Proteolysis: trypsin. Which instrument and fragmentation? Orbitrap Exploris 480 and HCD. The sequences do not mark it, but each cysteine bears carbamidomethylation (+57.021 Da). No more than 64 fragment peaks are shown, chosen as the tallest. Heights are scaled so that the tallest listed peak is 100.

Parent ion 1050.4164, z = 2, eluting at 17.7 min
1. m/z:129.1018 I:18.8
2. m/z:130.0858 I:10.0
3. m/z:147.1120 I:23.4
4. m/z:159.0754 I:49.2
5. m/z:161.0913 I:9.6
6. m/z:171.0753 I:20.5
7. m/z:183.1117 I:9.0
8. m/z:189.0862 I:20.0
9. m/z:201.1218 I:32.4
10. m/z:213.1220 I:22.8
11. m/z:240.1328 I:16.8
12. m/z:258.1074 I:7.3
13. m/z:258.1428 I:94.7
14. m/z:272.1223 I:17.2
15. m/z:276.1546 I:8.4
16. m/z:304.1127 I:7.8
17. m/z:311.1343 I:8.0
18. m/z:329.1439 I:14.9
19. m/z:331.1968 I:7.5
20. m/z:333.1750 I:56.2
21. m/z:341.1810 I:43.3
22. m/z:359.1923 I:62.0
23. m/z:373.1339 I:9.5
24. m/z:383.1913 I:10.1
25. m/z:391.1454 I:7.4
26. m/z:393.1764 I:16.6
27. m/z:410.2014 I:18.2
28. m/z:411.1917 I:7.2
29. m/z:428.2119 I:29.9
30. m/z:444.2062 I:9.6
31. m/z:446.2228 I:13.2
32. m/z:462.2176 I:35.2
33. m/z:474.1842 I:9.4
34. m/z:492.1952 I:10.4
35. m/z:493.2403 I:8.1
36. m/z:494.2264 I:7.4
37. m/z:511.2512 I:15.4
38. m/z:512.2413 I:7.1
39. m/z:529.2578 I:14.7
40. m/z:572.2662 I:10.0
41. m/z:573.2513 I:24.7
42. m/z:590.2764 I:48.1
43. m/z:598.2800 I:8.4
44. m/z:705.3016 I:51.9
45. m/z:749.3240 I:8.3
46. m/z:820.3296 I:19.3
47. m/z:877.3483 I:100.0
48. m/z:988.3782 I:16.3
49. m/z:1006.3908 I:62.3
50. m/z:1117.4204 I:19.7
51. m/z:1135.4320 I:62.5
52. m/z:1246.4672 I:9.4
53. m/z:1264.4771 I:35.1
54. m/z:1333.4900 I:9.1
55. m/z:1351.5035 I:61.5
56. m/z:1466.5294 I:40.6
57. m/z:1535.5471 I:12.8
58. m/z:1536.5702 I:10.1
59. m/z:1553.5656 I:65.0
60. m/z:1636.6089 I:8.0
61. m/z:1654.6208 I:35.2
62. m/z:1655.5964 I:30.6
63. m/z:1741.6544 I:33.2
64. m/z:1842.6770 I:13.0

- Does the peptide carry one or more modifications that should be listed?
  None to report.

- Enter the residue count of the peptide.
  It contains 20 residues.

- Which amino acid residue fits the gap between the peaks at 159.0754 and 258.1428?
  Delta = 99.0674; match: valine (V) (residue mass 99.0684).

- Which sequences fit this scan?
  - TGVTSTSDSEEEGDDQEGEK (confidence 0.99)

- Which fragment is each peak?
  129.1018: y1-H2O, 130.0858: y1-NH3, 147.1120: y1, 159.0754: b2, 161.0913: int. TS-CO, 171.0753: int. TS-H2O, 183.1117: int. VT-H2O, 189.0862: int. TS, 201.1218: int. VT, 240.1328: b3-H2O, 258.1074: int. QE, 258.1428: b3, 276.1546: y2, 304.1127: int. TSD, 331.1968: a4, 333.1750: y3, 341.1810: b4-H2O, 359.1923: b4, 373.1339: int. DQE, 391.1454: int. STSD, 428.2119: b5-H2O, 444.2062: y4-H2O, 446.2228: b5, 462.2176: y4, 529.2578: b6-H2O, 572.2662: y5-H2O, 573.2513: y5-NH3, 590.2764: y5, 705.3016: y6, 749.3240: b8, 820.3296: y7, 877.3483: y8, 988.3782: y9-H2O, 1006.3908: y9, 1117.4204: y10-H2O, 1135.4320: y10, 1246.4672: y11-H2O, 1264.4771: y11, 1333.4900: y12-H2O, 1351.5035: y12, 1466.5294: y13, 1535.5471: y14-H2O, 1553.5656: y14, 1636.6089: y15-H2O, 1654.6208: y15, 1741.6544: y16, 1842.6770: y17

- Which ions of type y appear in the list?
  y1, y2, y3, y4, y5, y6, y7, y8, y9, y10, y11, y12, y13, y14, y15, y16 and y17.

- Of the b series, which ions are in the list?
  b2, b3, b4, b5 and b8.

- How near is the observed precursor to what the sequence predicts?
  That is an error of -5.5 ppm, since the calculated m/z is 1050.4222.